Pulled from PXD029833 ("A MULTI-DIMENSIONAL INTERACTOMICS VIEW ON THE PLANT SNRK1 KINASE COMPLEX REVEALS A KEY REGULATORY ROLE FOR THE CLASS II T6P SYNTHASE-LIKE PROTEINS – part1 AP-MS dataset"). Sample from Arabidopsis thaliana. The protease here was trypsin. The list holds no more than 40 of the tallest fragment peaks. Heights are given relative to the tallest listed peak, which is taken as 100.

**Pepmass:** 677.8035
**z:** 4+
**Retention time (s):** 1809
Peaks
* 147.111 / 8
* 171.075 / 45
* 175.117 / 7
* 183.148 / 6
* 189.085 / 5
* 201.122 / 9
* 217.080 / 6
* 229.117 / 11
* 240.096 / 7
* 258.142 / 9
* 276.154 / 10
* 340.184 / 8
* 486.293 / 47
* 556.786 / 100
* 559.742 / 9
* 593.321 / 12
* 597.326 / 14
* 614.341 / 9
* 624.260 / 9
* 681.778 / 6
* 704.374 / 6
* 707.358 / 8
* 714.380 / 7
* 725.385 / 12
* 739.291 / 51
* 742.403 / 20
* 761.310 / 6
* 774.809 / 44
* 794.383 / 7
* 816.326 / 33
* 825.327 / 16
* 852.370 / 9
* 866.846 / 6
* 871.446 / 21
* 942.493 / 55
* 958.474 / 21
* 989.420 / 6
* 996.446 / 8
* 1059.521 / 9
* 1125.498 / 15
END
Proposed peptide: KGHDADVEHEEDDATTSEQQPIEK 99%
Mods: none; Monoisotopic mass: 2707.1845 Da; Bonds covered: 15 of 23; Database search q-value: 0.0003; Order taken from the database: K1-E8, P21-I22
Assignments: 147.111 is y1 | 171.075 is int. TS-H2O | 189.085 is int. TS | 201.122 is int. VE-CO | 217.080 is int. SE | 229.117 is int. VE | 258.142 is y2-H2O | 276.154 is y2 | 340.184 is int. PIE | 486.293 is y4 | 559.742 is b10²⁺ | 597.326 is y5-NH3 | 614.341 is y5 | 624.260 is b11²⁺ | 681.778 is b12²⁺ | 725.385 is y6-NH3 | 739.291 is b13²⁺ | 742.403 is y6 | 774.809 is b14²⁺ | 816.326 is b15-H2O²⁺ | 825.327 is b15²⁺ | 852.370 is b8 | 866.846 is b16-H2O²⁺ | 871.446 is y7 | 958.474 is y8 | 989.420 is b9 | 1059.521 is y9